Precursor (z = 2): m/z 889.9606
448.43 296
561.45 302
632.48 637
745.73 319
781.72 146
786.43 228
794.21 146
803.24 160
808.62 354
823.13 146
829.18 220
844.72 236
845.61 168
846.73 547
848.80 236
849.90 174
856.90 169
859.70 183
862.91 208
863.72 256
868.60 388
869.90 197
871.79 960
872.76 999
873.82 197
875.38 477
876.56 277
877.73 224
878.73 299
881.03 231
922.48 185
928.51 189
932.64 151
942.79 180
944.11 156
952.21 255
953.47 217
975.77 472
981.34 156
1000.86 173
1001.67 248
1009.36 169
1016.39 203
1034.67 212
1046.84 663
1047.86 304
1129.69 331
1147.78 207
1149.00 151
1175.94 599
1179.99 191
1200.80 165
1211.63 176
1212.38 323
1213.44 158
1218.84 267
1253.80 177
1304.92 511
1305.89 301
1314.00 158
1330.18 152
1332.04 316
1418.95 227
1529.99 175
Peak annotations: 448.43 = y4, 561.45 = y5 +L, 632.48 = y6 +A, 745.73 = y7 +L, 846.73 = y8 +T, 975.77 = y9 +E, 1046.84 = y10 +A, 1175.94 = y11 +E, 1304.92 = y12 +E, 1034.67 = b9, 1147.78 = b10 +L, 1218.84 = b11 +A, 1332.04 = b12 +L, 1418.95 = b13 +S, 786.43 = b7-18, 1129.69 = b10-18, 1200.80 = b11-18, 881.03 = precursor-18^2, 1047.86 = y10 13C, 1305.89 = y12 13C
Suggested sequence: EMTLEEAETLALSTLK
Assignment confidence: very strong, 99%
Calculated mass: 1777.9019 Da; Mass error: +2.6 ppm; Explained intensity: 40%; Cleavages seen: 10 of 15; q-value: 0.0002; Observed mass: 1777.907 Da; Stretches of unproven order: E1-L4, T14-K16

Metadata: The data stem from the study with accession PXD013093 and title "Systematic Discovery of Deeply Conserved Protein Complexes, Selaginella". The specimen is from Selaginella moellendorffii. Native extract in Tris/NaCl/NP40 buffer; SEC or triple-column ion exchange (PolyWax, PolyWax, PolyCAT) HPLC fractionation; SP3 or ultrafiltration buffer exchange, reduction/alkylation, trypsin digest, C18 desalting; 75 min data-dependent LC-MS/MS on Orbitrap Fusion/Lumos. Sample details: run type: fraction series; material: green tissue; extract: native protein extract, size exclusion chromatography; fraction: SEC fraction 05. Enzyme: trypsin. Data acquired on Orbitrap Fusion Lumos. Fragments were measured at unit resolution, so match them within 0.5 m/z.